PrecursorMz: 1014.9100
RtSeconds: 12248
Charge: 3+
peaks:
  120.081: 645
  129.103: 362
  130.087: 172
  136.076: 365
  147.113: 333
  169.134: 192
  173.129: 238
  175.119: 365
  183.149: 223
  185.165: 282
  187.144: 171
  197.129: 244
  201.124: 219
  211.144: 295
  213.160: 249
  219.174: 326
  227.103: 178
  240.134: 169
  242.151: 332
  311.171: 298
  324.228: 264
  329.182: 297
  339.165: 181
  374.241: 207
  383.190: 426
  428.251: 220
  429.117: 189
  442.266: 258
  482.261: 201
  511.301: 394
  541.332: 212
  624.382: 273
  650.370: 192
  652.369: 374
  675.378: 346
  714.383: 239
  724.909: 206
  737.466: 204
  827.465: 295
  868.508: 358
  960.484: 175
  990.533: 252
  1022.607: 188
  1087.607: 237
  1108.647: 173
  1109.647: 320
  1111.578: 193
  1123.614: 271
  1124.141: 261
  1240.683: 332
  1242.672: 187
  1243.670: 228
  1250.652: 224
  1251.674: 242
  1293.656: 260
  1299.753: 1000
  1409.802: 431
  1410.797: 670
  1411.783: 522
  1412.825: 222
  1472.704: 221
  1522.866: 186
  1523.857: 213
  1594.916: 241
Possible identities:
1. VGVTALQQAPAVDVVAIGLMSGQVIIHNIK selected as M+1 - uncertain
2. VGVTALQQAPAVDVVAIGLMSGQ(+0.98)VIIHNIK - outside chance
The 1 Da shift has two readings: isotope or deamidation.
Protein match: WD repeat-containing protein 36 (WDR36, Q8NI36)
Fragment annotation, taking the likeliest candidate:
147.11  y1
374.24  y3
511.30  y4
624.38  y5
737.47  y6
1108.65  y10
1409.80  y13
1522.87  y14
1087.61  y21++
428.25  b5
541.33  b6
1250.65  b13
130.09  y1-NH3
1242.67  y24-NH3++
652.37  b7-NH3
129.10  a2
240.13  internal APA
242.15  internal AIG
329.18  internal GVTA
383.19  internal PAVD
482.26  internal PAVDV
1109.65  y10 iso1
1410.80  y13 iso1
1523.86  y14 iso1

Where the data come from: The sample derives from Homo sapiens. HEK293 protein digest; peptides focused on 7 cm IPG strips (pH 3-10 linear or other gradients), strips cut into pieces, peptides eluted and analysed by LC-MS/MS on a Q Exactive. Conditions of this sample: run type: fraction series; strain: HEK293; material: cells; dose: 250 µg peptide; fraction: 06. The enzyme used for digestion was trypsin. Fragmentation by HCD.